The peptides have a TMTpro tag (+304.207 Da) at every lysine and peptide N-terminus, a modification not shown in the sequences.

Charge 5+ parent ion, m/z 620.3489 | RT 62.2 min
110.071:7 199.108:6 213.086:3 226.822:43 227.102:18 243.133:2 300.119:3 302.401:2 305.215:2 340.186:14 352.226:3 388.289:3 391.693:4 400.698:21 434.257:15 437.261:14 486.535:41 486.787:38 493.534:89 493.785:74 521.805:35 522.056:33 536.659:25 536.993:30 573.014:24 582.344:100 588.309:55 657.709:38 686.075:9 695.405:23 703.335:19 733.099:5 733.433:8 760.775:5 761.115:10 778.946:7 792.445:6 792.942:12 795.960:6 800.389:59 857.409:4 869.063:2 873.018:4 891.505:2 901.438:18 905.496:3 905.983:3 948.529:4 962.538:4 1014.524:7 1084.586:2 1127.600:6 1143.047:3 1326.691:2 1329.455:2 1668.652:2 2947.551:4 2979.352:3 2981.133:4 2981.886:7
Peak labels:
- y5, 588.309
- y6 +D, 703.335
- y7 +P, 800.389
- y7^2, 400.698
- y8 +T, 901.438
- y9 +I, 1014.524
- y10 +L, 1127.600
- b1 +E, 434.257
- b3^2 +LR, 352.226
- b8^3, 536.659
- b9^2 +H, 873.018
- b9^3, 582.344
- b11^3 +PE, 657.709
- b12^3 +L, 695.405
- b13^3 +I, 733.099
- y7-H2O^2, 391.693
- int TP, 199.108
- int PD, 213.086
- int PE, 227.102
- int EL, 243.133
- int PDS, 300.119
- int PEL, 340.186
- immonium H, 110.071
- cleaved tag, 305.215
- b8^3 M+1, 536.993
- b13^3 M+1, 733.433
Top hit: ELRELETKHPELITPDSPTQR [99%]
PTMs: only the fixed ones | Mass error: +0.5 ppm | Matched intensity: 49% | Cleavages seen: 10 of 20 | Observed mass: 3096.708 Da | Order taken from the database: L2-R3, E4-K8, P10-E11, S17-R21

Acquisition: Proteins were digested with trypsin. Which instrument? Orbitrap Fusion Lumos.